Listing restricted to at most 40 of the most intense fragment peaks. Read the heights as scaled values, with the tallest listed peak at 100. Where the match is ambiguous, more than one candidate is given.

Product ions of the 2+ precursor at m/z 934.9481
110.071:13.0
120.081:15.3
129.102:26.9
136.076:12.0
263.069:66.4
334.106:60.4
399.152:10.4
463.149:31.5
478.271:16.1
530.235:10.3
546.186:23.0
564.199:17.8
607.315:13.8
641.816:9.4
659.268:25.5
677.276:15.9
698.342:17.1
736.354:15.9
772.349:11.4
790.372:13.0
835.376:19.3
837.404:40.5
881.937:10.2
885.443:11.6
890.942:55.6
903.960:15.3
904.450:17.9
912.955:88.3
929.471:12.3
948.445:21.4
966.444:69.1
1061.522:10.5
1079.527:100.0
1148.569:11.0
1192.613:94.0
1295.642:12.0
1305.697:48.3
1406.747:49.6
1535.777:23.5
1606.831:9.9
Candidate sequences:
* M[Oxidation]DAETLLLETEESMLK, 99%
Mods: oxidation on M1
Chemical formula: C78H133N17O31S2
Source protein: Ribosome-recycling factor (frr, B2UKL9)
Position in protein: 1-16
Stretches of unproven order: M1-D2, S13-K16
Peaks accounted for:
mz,ion
129.10,y1-H2O
263.07,b2
334.11,b3
399.15,b4-CH4SO
463.15,b4
478.27,y4
546.19,b5-H2O
564.20,b5
607.32,y5
659.27,b6-H2O
677.28,b6
736.35,y6
772.35,b7-H2O
790.37,b7
837.40,y7
885.44,b8-H2O
948.45,y8-H2O
966.44,y8
1061.52,y9-H2O
1079.53,y9
1192.61,y10
1305.70,y11
1406.75,y12
1535.78,y13
1606.83,y14

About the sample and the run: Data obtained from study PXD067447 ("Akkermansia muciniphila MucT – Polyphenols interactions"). organism=Akkermansia muciniphila ATCC BAA-835. Conditions of this sample: strain: MucT (ATCC BAA-835); material: cells; medium: basal medium; treatment: vehicle control; time: 21 h. The enzyme used for digestion was trypsin. The peptide ions were fragmented by HCD; the mass spectrometer was Orbitrap Exploris 480.